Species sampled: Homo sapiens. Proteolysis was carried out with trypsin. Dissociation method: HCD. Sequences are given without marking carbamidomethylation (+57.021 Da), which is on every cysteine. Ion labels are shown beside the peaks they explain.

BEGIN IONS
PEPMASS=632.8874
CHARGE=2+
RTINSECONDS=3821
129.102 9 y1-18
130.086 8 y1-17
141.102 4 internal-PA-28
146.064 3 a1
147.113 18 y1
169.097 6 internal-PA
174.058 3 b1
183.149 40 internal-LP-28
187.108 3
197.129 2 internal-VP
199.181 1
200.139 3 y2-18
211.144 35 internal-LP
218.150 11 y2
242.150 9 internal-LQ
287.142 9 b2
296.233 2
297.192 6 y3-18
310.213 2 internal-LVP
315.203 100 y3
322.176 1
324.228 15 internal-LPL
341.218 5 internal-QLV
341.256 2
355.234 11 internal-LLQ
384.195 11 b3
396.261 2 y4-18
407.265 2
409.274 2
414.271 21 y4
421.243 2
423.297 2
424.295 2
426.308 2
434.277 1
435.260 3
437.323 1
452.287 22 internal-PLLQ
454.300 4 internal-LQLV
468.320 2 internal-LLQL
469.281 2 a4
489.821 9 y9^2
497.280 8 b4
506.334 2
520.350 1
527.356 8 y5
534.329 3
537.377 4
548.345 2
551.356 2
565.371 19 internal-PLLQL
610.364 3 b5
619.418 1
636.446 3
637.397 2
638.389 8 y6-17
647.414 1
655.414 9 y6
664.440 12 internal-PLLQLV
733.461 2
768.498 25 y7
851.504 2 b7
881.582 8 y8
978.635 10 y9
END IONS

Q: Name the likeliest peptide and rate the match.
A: [+42.0106]-MLPLLQLVPAK (prob. 99%)